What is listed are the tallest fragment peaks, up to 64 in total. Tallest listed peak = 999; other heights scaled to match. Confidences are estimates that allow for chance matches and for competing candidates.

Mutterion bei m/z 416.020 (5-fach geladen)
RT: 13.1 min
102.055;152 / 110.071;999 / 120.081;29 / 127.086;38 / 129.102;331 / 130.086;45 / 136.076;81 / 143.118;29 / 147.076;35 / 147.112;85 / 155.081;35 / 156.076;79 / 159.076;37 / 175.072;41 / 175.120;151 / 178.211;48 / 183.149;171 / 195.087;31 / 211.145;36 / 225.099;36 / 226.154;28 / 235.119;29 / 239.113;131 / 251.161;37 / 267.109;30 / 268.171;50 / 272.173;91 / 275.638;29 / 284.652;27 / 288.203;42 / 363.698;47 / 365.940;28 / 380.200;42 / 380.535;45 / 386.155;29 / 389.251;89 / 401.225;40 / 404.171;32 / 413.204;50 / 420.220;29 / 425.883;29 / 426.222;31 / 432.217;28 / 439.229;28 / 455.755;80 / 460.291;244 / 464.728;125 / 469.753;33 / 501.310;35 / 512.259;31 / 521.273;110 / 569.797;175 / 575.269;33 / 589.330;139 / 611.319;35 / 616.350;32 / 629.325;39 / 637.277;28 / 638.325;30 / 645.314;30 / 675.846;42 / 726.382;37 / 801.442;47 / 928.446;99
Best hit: PKTHVTHHPISDHEATLR - 0.50; alternatively PKTHVTHHPLSDHEATLR - 0.50
These differ only by I and L, which have the same mass.
Measured neutral mass: 2075.064 Da
Marked peaks for the first candidate:
imm(H): 110.07
y4: 460.29
y10(2+): 569.80
int PI-28: 183.15
imm(E): 102.06
y1: 175.12
y5: 589.33
int TH: 239.11
y8(2+): 464.73
y9(2+): 521.27
y8: 928.45
y3: 389.25
int PISD: 413.20
b7: 801.44
y6(2+): 363.70
y10(3+) isotope: 380.54
y2: 288.20
y10(3+): 380.20
b12(2+): 675.85
b7(2+): 401.23
y11-18(2+): 629.33
y6: 726.38
int PI: 211.15
b8(2+): 469.75
y9-18(2+): 512.26
y11(3+) isotope: 426.22
y11(2+): 638.33
int HE: 267.11
y11(3+): 425.88
int HP: 235.12
int THVT: 439.23
b2: 226.15

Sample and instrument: Sample conditions: run type: standard; material: synthetic tryptic peptide pool. The mass spectrometer used was Orbitrap Fusion ETD, with HCD as the fragmentation method. The peptides are synthetic standards.